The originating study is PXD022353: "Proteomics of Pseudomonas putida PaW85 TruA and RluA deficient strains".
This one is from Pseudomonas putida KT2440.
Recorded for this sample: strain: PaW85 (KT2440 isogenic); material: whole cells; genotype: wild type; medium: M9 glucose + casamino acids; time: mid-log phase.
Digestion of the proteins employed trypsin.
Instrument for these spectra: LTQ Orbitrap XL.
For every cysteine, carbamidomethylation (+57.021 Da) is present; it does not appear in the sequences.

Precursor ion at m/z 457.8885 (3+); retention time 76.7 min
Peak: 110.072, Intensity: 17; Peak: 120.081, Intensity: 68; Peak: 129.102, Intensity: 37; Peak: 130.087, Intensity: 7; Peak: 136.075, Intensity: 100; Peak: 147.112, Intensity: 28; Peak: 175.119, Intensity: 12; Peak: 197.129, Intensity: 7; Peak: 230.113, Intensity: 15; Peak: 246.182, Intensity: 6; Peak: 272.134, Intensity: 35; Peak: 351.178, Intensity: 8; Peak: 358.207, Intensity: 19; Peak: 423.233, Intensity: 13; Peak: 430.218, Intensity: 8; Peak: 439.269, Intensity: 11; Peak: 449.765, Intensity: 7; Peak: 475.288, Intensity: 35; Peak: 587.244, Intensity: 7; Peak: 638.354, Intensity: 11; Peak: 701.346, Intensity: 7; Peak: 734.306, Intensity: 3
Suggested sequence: DGGKDNFYSAAVK
Chance of being right: 0.90
Not ruled out: none close
Chemical formula: C60H90N16O21; Error: -2.2 ppm; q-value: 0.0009; Organism: Pseudomonas putida
Identified fragments: 120.081 is imm F, 129.102 is y1-H2O, 130.087 is y1-NH3, 136.075 is imm Y, 147.112 is y1, 230.113 is int SAA, 246.182 is y2, 475.288 is y5, 587.244 is b6, 638.354 is y6, 734.306 is b7